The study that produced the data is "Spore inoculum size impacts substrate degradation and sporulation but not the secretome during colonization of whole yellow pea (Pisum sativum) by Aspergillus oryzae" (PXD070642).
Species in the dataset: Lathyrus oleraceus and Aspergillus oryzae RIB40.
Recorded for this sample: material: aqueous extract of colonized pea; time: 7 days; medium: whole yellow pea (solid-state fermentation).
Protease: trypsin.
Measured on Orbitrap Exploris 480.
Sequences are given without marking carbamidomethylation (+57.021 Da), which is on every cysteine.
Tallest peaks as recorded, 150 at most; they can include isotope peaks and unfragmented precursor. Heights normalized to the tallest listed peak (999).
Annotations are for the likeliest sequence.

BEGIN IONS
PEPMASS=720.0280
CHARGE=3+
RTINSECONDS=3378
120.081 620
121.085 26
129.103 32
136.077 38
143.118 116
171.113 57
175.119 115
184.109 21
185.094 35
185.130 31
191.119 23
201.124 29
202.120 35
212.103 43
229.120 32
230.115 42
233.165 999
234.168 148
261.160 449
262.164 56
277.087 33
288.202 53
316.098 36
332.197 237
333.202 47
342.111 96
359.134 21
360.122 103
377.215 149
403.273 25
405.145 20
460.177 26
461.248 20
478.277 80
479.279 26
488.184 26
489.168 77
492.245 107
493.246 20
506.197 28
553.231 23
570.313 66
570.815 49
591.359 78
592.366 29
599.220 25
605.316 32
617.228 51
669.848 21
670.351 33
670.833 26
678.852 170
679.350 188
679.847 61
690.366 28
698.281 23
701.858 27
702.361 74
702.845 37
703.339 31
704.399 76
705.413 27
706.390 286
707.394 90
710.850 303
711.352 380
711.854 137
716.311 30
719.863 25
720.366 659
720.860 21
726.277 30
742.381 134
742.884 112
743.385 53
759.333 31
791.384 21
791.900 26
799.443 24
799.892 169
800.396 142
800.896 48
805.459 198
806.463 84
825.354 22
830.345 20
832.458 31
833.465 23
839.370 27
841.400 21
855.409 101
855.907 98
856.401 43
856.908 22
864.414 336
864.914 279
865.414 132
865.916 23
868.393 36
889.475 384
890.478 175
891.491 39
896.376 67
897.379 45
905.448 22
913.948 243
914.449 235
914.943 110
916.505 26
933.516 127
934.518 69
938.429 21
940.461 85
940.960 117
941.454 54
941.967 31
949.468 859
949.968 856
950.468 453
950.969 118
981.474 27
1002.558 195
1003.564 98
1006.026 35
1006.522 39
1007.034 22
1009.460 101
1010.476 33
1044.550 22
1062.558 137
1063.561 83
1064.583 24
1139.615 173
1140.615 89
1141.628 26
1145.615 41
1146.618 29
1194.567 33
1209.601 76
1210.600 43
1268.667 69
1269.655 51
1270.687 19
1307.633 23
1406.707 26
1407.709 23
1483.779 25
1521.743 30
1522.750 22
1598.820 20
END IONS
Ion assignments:
* 120.081 = immonium F
* 121.085 = immonium F isotope
* 143.118 = internal AV-CO
* 171.113 = internal AV
* 175.119 = y1+
* 185.130 = internal IA
* 201.124 = internal VE-CO
* 229.120 = internal VE
* 233.165 = a2+
* 234.168 = a2+ isotope
* 261.160 = b2+
* 262.164 = b2+ isotope
* 332.197 = b3+
* 333.202 = b3+ isotope
* 377.215 = y3+
* 492.245 = y4+
* 493.246 = y4+ isotope
* 570.313 = y10++
* 570.815 = y10++ isotope
* 704.399 = y6+
* 742.381 = y13++
* 742.884 = y13++ isotope
* 743.385 = y13++ 2nd isotope
* 791.384 = y14-NH3++
* 799.892 = y14++
* 800.396 = y14++ isotope
* 800.896 = y14++ 2nd isotope
* 832.458 = y7+
* 833.465 = y7+ isotope
* 855.409 = y15-H2O++
* 855.907 = y15-H2O++ isotope
* 856.401 = y15-H2O++ 2nd isotope
* 856.908 = y15-H2O++ 3rd isotope
* 864.414 = y15++
* 864.914 = y15++ isotope
* 865.414 = y15++ 2nd isotope
* 865.916 = y15++ 3rd isotope
* 889.475 = y8+
* 890.478 = y8+ isotope
* 913.948 = y16++
* 914.449 = y16++ isotope
* 914.943 = y16++ 2nd isotope
* 940.461 = y17-H2O++
* 940.960 = y17-NH3++
* 941.454 = y17-NH3++ isotope
* 949.468 = y17++
* 949.968 = y17++ isotope
* 950.468 = y17++ 2nd isotope
* 950.969 = y17++ 3rd isotope
* 1002.558 = y9+
* 1003.564 = y9+ isotope
* 1139.615 = y10+
* 1140.615 = y10+ isotope
* 1141.628 = y10+ 2nd isotope
* 1268.667 = y11+
Interpretation: FIAVEDSQEHLGQLVDTTR - confident, 99%
Mods: none
Calculated monoisotopic mass: 2157.0702 Da
Intensity explained: 62%
Cleavages seen: 14 of 18
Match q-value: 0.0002
Taxon: Aspergillus oryzae
Observed mass: 2157.062 Da